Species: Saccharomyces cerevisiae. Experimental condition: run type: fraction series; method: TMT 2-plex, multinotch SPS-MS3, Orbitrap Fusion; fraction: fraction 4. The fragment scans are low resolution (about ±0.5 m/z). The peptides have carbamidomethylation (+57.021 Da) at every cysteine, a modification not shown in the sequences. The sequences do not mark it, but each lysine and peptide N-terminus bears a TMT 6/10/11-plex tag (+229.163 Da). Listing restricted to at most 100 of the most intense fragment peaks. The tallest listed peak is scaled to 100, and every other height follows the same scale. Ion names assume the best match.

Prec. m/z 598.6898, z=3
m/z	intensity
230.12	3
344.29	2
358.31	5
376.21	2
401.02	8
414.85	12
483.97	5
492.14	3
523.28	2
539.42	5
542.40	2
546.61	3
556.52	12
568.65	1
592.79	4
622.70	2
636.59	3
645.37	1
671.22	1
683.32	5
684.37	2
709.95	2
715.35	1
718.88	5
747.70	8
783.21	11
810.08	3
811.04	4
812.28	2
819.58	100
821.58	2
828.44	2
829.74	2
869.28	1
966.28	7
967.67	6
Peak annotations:
mz,ion
376.21,y1+
414.85,b4++
483.97,y6++
523.28,y2+
556.52,b7++
592.79,precursor-H2O+++
636.59,b8++
683.32,y3+
684.37,y3+ isotope
718.88,y8++
747.70,y9++
828.44,b4+
869.28,y5+
966.28,y6+
Suggested sequence: AGKLPGECFK
Reliability: 99%
Molecular formula: C73[13C]12H139N16[15N]3O20S
Precursor error: -0.1 ppm
Matched intensity: 30%
Precursor neutral mass: 1793.048 Da
Order taken from the database: K3-L4, G6-E7